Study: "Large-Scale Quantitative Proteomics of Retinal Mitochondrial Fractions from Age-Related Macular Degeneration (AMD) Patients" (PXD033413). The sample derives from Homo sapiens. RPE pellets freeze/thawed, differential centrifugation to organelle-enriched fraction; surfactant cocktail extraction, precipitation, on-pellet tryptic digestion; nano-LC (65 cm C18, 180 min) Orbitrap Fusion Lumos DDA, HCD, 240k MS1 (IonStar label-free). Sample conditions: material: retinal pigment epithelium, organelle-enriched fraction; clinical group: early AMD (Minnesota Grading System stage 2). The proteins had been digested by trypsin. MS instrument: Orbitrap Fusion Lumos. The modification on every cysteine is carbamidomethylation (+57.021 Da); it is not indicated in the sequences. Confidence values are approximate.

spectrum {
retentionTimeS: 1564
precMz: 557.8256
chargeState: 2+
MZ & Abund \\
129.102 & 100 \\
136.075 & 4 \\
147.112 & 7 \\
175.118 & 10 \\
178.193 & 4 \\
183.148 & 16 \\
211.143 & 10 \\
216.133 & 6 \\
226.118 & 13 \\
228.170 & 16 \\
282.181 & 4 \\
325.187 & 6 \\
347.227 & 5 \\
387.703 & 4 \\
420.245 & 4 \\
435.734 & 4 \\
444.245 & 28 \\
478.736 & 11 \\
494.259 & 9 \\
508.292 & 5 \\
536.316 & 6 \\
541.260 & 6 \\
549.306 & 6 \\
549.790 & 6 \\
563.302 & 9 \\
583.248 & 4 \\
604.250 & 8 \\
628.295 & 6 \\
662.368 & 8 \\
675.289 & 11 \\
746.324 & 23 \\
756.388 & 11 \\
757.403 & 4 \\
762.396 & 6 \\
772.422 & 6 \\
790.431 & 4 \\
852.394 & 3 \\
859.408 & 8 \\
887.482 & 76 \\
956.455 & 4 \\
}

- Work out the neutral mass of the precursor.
  Evaluating 2 × (m/z − 1.00728) gives 1113.637 Da.

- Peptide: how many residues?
  10 residues long.

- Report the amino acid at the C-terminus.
  Leucine or isoleucine, written L/I.

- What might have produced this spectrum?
  VKPQVSESKL
Confidence: almost certain

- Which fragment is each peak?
  - 211.143: b2-NH3
- 228.170: b2
- 325.187: int PQV
- 347.227: y3
- 435.734: y8-NH3^2
- 444.245: y8^2
- 508.292: y9^2
- 541.260: int PQVSE
- 549.306: precursor-NH3^2
- 563.302: y5
- 628.295: int PQVSES
- 662.368: y6
- 772.422: y7-H2O
- 790.431: y7
- 887.482: y8
Likely co-fragmented peptide: SAPLAAGCPDR (2+), giving y1 175.118, y5 604.250, y6 675.289, y7 746.324, y8 859.408, y9 956.455